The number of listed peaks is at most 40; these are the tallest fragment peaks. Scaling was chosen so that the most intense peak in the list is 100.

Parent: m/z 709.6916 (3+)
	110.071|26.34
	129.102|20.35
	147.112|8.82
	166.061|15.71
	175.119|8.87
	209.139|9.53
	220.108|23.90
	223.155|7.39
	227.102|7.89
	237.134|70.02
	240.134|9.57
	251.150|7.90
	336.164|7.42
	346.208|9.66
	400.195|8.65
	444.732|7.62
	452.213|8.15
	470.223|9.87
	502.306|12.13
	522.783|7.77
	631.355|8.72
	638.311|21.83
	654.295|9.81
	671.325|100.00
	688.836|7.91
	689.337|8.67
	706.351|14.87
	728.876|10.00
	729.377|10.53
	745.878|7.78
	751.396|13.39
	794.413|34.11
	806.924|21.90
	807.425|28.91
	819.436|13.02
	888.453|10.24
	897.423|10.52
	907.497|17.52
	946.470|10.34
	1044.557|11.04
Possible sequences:
* VHYDPEKDVHIYEAQKR (99%)
Modified residues: none; Elemental formula: C95H143N27O29; Calculated mass: 2126.0545 Da; Precursor mass error: -0.7 ppm; Explained intensity: 44%
Ion assignments: [(175.119, "y1"), (502.306, "y4"), (631.355, "y5"), (794.413, "y6"), (907.497, "y7"), (1044.557, "y8"), (522.783, "y8(2+)"), (806.924, "y13(2+)"), (237.134, "b2"), (400.195, "b3"), (209.139, "a2"), (470.223, "DPEK internal"), (706.351, "PEKDVH internal"), (110.071, "immonium H"), (807.425, "y13(2+) isotope")]

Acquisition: Sample from Homo sapiens. The protease used was trypsin. Peptide fragmentation: HCD.